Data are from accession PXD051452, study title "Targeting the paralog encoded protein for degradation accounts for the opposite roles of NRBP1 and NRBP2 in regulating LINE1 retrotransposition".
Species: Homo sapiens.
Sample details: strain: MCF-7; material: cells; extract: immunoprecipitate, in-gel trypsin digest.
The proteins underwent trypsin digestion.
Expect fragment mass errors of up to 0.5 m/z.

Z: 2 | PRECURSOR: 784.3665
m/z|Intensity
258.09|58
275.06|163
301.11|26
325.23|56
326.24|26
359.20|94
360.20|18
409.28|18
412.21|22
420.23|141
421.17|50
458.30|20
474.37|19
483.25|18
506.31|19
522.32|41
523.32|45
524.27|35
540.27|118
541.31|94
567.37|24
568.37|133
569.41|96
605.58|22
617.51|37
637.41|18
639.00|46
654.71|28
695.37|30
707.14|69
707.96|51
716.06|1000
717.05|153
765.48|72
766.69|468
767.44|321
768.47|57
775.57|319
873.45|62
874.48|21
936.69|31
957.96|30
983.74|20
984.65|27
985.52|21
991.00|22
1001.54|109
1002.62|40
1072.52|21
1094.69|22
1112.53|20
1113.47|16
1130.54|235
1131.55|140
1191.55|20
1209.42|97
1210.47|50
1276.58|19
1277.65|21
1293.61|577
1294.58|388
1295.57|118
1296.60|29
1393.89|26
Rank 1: HHYEQQQE[+14.0157]DLAR
Estimated confidence: 0.85
Molecular formula: C66H98N22O23; Calculated monoisotopic mass: 1566.7175 Da; Precursor error: +0.6 ppm; Explained intensity: 59%; Backbone bonds with an ion: 7 of 11; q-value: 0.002; Measured neutral mass: 1566.718 Da; Order not shown by the fragments: Q7-D9, L10-R12
Interpreted peaks: 359.20 y3+, 873.45 y7+, 1001.54 y8+, 1130.54 y9+, 1293.61 y10+, 716.06 y11++, 275.06 b2+, 567.37 b4+, 695.37 b5+, 412.21 b6++, 1209.42 b9+, 1112.53 y9-H2O+, 1276.58 y10-NH3+, 258.09 b2-NH3+, 420.23 b3-H2O+, 1191.55 b9-H2O+, 775.57 p-H2O++, 360.20 y3+ isotope, 874.48 y7+ isotope, 1002.62 y8+ isotope, 1131.55 y9+ isotope, 1210.47 b9+ isotope, 1294.58 y10+ isotope